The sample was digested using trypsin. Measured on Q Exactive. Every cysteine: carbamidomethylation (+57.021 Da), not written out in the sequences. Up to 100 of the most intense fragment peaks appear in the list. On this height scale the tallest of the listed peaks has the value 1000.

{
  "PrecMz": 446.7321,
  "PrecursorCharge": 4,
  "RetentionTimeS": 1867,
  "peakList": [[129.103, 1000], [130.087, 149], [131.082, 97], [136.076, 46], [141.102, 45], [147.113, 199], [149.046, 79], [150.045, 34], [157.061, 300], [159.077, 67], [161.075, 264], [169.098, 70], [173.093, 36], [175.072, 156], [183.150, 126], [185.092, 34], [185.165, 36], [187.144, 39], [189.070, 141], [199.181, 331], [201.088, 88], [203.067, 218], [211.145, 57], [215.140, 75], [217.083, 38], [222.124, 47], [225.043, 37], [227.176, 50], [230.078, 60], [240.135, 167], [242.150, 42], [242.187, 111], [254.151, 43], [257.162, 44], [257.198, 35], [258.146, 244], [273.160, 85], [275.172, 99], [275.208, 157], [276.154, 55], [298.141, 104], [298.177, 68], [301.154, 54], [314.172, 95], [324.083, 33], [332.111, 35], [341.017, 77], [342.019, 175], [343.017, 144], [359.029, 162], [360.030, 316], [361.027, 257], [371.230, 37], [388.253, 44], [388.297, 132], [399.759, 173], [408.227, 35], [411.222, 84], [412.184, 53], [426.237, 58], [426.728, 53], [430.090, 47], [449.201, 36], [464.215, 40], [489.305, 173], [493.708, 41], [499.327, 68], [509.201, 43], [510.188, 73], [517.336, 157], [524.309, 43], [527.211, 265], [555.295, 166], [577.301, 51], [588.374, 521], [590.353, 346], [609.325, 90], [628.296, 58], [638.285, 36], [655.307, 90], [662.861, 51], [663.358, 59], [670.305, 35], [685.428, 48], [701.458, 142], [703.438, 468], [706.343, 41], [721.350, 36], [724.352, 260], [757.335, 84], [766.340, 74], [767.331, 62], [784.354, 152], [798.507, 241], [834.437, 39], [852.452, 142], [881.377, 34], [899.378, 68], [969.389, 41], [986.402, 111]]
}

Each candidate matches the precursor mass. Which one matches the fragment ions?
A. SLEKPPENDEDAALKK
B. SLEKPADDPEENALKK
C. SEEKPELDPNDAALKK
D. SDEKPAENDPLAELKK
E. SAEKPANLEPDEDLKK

D, namely SDEKPAENDPLAELKK.

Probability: 0.99
Interpreted peaks:
y1-18 129.103
y1-17 130.087
y1 147.113
a2 175.072
b2 203.067
y2-18 257.198
y2 275.208
PAE internal 298.141
LAE internal 314.172
b3 332.111
ELK internal 371.230
y3 388.297
y7^2 399.759
PLAE internal 411.222
PAEN internal 412.184
EKPA internal 426.237
b9^2 493.708
y4-18 499.327
y4 517.336
PLAEL internal 524.309
PAEND internal 527.211
y5 588.374
b6 628.296
y12^2 662.861
y12^2 13C 663.358
y6 701.458
b7 757.335
y7 798.507
b9-17 969.389
b9 986.402